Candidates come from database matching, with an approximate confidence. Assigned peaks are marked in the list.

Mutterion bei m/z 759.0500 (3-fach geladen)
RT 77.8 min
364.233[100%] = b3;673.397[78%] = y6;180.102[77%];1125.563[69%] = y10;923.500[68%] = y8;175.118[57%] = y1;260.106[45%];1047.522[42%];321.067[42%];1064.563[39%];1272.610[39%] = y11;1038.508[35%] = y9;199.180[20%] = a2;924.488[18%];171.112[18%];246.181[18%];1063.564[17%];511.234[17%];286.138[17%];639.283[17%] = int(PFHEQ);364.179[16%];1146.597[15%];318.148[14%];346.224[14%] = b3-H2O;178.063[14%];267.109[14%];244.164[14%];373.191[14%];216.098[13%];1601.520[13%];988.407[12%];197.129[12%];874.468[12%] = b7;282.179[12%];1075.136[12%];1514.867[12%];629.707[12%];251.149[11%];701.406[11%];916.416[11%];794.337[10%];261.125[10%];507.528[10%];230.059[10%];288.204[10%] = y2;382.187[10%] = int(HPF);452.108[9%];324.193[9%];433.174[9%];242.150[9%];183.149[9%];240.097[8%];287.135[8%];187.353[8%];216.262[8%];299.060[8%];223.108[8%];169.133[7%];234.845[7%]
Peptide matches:
#1 LLHPFHEQFSDYSGSQILR isolated at M+1 - 90%
Modifications: none; Backbone bonds with an ion: 9 of 18; From protein: Midasin (MDN1, Q9NU22); Location: 5434-5452; Measured neutral mass: 2274.128 Da (M+1 peak); Order not shown by the fragments: L1-H3, P4-E7, Y12-S13, G14-I17

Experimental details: The sample under study is from Homo sapiens. Conditions of this sample: material: cultured cells; fraction: HILIC fraction 11. Digestion protease: trypsin. The experiment used HCD for fragmentation.